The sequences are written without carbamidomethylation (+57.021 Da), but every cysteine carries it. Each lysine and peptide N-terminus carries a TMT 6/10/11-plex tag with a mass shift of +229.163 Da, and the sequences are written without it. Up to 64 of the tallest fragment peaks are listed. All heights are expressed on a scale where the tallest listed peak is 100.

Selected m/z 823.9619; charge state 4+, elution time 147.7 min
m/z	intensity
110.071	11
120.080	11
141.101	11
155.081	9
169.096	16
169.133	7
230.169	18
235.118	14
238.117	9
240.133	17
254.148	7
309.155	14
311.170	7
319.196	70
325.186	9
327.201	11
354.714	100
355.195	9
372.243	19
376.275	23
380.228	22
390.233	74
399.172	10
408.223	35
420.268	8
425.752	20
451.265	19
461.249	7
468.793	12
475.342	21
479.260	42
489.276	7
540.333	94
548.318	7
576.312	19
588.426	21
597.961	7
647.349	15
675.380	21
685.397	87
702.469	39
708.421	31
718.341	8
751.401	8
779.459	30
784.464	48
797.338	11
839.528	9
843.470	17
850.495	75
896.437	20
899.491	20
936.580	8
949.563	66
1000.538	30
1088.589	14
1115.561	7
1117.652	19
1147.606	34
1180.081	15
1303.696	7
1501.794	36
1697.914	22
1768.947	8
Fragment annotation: y4 at 489.276, y6 at 685.397, y7 at 784.464, y8 at 899.491, y9 at 1000.538, y10 at 1147.606, y12 at 1303.696, y14 at 1501.794, y14 2+ at 751.401, y16 at 1697.914, y17 at 1768.947, y22 2+ at 1088.589, b2 at 372.243, b4 at 540.333, b6 at 708.421, b7 at 779.459, b8 at 850.495, b9 at 949.563, b11 at 1117.652, AP-CO internal at 141.101, PG internal at 155.081, AP internal at 169.096, APA internal at 240.133, PGV internal at 254.148, PGPG internal at 309.155, APAA internal at 311.170, PGVA internal at 325.186, VPTG internal at 355.195, PAPAA internal at 408.223, PAPAAA internal at 479.260, imm(F) at 120.080, intact tag at 230.169
Assignment: AAPAPAAAVPAPGPGVAPVPTGVFTDVPVSNIR, probability 0.99
Modifications: only the fixed ones; Chemical formula: C148[13C]4H243N38[15N]O42; Calculated monoisotopic mass: 3291.8182 Da; Backbone bonds with an ion: 17 of 32; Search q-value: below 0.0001

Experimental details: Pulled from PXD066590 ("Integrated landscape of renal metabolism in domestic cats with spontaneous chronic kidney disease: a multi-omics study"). Source species: Felis catus. Sample conditions: material: kidney cortex. For digestion, trypsin was used. MS used: Orbitrap Fusion Lumos.